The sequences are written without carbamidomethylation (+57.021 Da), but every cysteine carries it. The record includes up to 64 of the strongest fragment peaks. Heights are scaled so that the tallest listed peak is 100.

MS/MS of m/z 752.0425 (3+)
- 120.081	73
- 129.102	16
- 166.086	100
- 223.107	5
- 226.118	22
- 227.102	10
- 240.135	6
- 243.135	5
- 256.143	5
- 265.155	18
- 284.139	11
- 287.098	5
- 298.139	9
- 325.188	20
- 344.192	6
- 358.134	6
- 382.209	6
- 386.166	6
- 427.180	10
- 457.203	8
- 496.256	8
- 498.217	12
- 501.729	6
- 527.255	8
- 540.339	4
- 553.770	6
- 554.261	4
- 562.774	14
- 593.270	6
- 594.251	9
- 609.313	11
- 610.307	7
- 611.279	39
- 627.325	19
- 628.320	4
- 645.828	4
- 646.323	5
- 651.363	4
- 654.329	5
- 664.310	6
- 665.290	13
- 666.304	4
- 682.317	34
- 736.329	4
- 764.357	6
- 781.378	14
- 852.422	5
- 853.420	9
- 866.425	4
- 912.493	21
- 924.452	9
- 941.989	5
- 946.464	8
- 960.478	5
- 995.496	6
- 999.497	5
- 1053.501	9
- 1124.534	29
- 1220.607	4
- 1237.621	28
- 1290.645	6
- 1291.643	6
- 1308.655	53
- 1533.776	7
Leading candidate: KNTPWPEAEAIAPQVGNDAVF (high, 99%)
Modifications: none
Calculated mass: 2253.1066 Da
Precursor error: -0.4 ppm
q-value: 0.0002
Protein's organism: Homo sapiens
Order not fixed by the main ion series: K1-T3, P4-W5, P6-E7, P13-Q14, V15-A19
Identified fragments:
120.081  immonium F
166.086  y1
226.118  b2-NH3
227.102  internal-PE
256.143  internal-PW-CO
265.155  y2
284.139  internal-PW
287.098  internal-GND
298.139  internal-PEA
325.188  internal-PQV
344.192  b3
358.134  internal-GNDA
382.209  internal-PQVG
386.166  internal-VGND
427.180  internal-PEAE
498.217  internal-PEAEA
527.255  b9²⁺
553.770  b10-H2O²⁺
554.261  b10-NH3²⁺
562.774  b10²⁺
609.313  b5-H2O
611.279  internal-PQVGND
627.325  b5
645.828  b12-H2O²⁺
646.323  b12-NH3²⁺
853.420  b7
924.452  b8
946.464  y9
995.496  b19²⁺
999.497  y10-H2O
1053.501  b9
1124.534  b10
1237.621  b11
1290.645  b12-H2O
1291.643  b12-NH3
1308.655  b12
1533.776  b14

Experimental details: Sample source (organism): Homo sapiens. Conditions of this sample: strain: HEK 293T; extract: chymotrypsin digest. Digestion was done with chymotrypsin. Mass spectrometer: Q Exactive. Fragmentation method: HCD.